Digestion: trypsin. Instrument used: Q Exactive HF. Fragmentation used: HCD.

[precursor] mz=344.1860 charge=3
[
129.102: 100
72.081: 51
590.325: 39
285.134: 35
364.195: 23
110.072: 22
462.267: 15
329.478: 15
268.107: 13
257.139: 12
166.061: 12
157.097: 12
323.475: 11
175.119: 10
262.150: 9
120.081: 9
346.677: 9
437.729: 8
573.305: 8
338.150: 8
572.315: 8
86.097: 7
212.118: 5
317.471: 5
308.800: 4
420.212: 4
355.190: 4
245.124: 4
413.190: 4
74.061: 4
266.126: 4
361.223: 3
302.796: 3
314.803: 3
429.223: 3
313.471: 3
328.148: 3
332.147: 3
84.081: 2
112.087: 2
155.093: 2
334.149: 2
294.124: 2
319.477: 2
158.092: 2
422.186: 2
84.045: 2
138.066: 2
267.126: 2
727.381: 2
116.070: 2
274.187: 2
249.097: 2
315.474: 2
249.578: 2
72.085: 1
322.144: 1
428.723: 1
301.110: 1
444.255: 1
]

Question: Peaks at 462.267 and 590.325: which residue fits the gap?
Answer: The gap is 128.058, which matches glutamine (Q), residue mass 128.059.

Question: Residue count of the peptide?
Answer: The peptide has 9 residues.

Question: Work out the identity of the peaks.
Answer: 72.081: imm. V | 74.061: imm. T | 84.045: imm. Q-NH3 | 110.072: imm. H | 112.087: imm. R-NH3 | 120.081: imm. F | 129.102: a2 | 157.097: b2 | 158.092: y1-NH3 | 175.119: y1 | 245.124: y2-NH3 | 257.139: FH-CO internal | 262.150: y2 | 266.126: HQ internal | 285.134: FH internal | 355.190: y6-H2O^2 | 361.223: y3 | 364.195: y6^2 | 413.190: FHQ internal | 428.723: b8^2 | 437.729: y7^2 | 444.255: y4-H2O | 462.267: y4 | 572.315: y5-H2O | 590.325: y5 | 727.381: y6

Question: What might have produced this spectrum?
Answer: GVFHQTVSR
Certainty: 0.99